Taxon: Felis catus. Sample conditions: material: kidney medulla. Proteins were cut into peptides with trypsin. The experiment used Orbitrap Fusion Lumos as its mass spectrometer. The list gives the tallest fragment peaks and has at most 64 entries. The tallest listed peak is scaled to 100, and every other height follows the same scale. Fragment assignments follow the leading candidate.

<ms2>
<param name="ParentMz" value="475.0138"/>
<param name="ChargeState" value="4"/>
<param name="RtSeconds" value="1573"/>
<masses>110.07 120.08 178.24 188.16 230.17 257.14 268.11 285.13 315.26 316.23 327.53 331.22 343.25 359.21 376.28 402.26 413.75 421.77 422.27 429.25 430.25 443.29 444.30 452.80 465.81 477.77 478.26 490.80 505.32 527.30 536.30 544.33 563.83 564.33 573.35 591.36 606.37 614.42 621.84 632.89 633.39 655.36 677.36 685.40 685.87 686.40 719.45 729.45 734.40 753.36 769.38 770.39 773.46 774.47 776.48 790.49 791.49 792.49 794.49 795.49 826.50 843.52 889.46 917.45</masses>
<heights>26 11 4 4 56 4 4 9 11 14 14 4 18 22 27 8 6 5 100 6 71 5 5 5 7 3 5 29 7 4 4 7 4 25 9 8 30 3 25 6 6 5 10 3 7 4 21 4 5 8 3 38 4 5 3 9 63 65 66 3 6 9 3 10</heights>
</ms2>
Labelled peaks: 376.28 y1 +K(+229.16); 316.23 y3^2+ +RV; 843.52 y5 +PD; 422.27 y5^2+; 490.80 y6^2+ +H; 327.53 y6^3+; 564.33 y7^2+ +F; 621.84 y8^2+ +D; 685.87 y9^2+ +Q; 734.40 y10^2+ +P; 359.21 b1 +(+229.16)-E; 430.25 b2 +A; 527.30 b3 +P; 655.36 b4 +Q; 770.39 b5 +D; 917.45 b6 +F; 614.42 y3-NH3; 729.45 y4-NH3; 826.50 y5-NH3; 413.75 y5-NH3^2+; 677.36 y9-NH3^2+; 753.36 b5-NH3; 331.22 a1; 402.26 a2; 889.46 a6; 257.14 int(FH-CO); 285.13 int(FH); 110.07 immonium H; 120.08 immonium F; 230.17 cleaved tag
Assignment: (+229.16)-EAPQDFHPDRVK(+229.16)
Estimated probability: 99%
Mods: a TMT 6/10/11-plex tag on the N-terminus and a TMT 6/10/11-plex tag on K12; Mass error: +0.1 ppm; Matched intensity: 58%; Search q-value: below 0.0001; Measured neutral mass: 1896.026 Da